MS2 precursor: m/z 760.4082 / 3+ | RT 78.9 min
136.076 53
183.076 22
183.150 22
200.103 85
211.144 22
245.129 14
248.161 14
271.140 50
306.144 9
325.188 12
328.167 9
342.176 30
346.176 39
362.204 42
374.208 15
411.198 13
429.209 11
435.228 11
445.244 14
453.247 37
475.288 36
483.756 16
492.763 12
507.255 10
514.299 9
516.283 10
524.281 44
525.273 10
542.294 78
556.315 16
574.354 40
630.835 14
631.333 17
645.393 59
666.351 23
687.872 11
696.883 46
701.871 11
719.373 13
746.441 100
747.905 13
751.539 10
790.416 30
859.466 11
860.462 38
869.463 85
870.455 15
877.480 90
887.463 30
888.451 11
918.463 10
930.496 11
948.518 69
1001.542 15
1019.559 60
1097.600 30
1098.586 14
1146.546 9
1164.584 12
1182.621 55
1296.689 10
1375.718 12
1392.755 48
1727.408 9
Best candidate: AQAASLPFTPIYAAMTAVINTK (confidence 99%)
PTMs: none
Precursor error: -0.2 ppm
Explained intensity: 82%
Bond coverage: 16 of 21
Protein's organism: Schizosaccharomyces pombe
Measured neutral mass: 2278.203 Da
Identified fragments: 136.076 immonium Y, 183.076 b2-NH3, 183.150 internal LP-CO, 200.103 b2, 211.144 internal LP, 245.129 internal PF, 248.161 y2, 271.140 b3, 306.144 internal YAA, 328.167 internal PFT-H2O, 342.176 b4, 346.176 internal PFT, 362.204 y3, 374.208 internal PIY, 411.198 b5-H2O, 429.209 b5, 445.244 internal SLPF, 475.288 y4, 514.299 a6, 516.283 internal PIYAA, 524.281 b6-H2O, 542.294 b6, 556.315 internal PFTPI, 574.354 y5, 645.393 y6, 687.872 y13-H2O^2, 696.883 y13^2, 719.373 internal PFTPIY, 746.441 y7, 859.466 y8-H2O, 860.462 y8-NH3, 869.463 y16^2, 877.480 y8, 887.463 b9, 948.518 y9, 1001.542 y10-H2O, 1019.559 y10, 1097.600 b11, 1182.621 y11, 1375.718 y13-NH3, 1392.755 y13

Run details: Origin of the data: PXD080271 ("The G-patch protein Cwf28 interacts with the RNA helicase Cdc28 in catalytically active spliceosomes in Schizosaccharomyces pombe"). Biological source: Schizosaccharomyces pombe. Recorded for this sample: strain: h- cwf28-TAP::KanMX4; genotype: Cwf28 C-terminally TAP-tagged; material: tandem affinity purification eluate from cells; treatment: bait: Cwf28-TAP; medium: YE + 5S, 32 °C; extract: tandem affinity purification, tryptic digest. The digestion used trypsin. Note that the data were acquired on LTQ Orbitrap Elite with HCD fragmentation.